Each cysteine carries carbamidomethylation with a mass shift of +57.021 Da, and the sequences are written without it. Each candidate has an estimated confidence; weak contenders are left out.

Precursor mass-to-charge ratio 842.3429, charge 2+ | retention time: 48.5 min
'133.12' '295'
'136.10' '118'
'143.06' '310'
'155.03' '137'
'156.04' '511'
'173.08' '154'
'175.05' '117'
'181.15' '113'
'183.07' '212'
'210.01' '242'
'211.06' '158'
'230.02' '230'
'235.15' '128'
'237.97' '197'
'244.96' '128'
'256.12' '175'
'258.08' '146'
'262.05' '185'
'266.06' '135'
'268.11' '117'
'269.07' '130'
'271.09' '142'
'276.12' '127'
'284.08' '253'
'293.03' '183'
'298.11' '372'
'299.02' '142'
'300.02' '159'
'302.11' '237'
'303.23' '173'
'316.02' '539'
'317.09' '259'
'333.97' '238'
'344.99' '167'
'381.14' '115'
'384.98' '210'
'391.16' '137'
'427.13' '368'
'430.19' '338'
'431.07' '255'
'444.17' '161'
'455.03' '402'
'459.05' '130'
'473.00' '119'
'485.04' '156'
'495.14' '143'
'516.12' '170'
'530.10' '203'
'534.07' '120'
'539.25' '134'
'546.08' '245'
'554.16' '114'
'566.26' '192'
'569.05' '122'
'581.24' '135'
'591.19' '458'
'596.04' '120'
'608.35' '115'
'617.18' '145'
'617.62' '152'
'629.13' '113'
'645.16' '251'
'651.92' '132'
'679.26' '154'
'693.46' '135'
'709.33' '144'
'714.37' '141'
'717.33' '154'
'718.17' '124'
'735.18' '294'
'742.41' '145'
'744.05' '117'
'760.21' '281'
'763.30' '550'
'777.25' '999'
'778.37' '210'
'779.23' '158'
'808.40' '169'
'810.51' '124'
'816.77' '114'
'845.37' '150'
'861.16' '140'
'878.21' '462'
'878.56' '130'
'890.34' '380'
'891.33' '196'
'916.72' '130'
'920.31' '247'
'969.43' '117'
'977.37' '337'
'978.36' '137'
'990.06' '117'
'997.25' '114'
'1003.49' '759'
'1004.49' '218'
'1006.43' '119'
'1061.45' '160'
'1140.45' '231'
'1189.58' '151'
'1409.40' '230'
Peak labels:
136.10,Imm-Y
156.04,y_1
183.07,a_2
268.11,b_3
298.11,y_2-H2O
316.02,y_2
427.13,y_3-NH3
444.17,y_3
516.12,a_5
591.19,y_4
679.26,a_6
763.30,y_6
878.21,y_7
977.37,y_8
1140.45,y_9
Match: LPGM[+15.9949]EYVDGDFQCH
Posterior probability: 80%
Alternatives: LP[+15.9949]GMEYVDGDFQCH (20%)
These differ only in where the modification sits.
Precursor neutral mass: 1682.671 Da

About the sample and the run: The enzyme used for digestion was trypsin. The fragmentation method was HCD. The fragment scans are low resolution (about ±0.5 m/z).